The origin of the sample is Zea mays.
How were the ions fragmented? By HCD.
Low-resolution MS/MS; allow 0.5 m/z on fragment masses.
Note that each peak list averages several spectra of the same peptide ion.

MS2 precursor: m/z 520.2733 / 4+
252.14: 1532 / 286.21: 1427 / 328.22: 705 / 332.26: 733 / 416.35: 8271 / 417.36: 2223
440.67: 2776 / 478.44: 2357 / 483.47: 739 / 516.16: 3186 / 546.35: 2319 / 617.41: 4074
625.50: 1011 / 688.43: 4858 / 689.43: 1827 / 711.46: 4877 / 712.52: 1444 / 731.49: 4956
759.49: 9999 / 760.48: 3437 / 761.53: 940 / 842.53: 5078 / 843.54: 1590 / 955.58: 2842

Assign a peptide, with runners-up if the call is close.
REPYAAAHNIIMSHAAAVR
Chance of being right: 0.99
Also possible: none

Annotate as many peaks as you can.
759.49 b7, 416.35 y4, 842.53 y8, 731.49 y14^2+, 711.46 y7, 688.43 b6, 617.41 b5, 760.48 b7 M+1, 516.16 parent-H2O^4+, 955.58 y9, 440.67 y12^3+, 478.44 y9^2+, 546.35 b4, 417.36 y4 M+1, 689.43 b6 M+1, 843.54 y8 M+1, 712.52 y7 M+1, 286.21 b2, 328.22 y3-NH3

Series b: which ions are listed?
b2, b4, b5, b6 and b7.

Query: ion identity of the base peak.
m/z 759.49: b7, the first 7 residues (REPYAAA), charge 1+.

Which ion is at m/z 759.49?
m/z 759.49 corresponds to b7, i.e. the first 7 residues (REPYAAA), charge 1+.

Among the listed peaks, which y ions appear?
y4, y7, y8, y9, y12 and y14.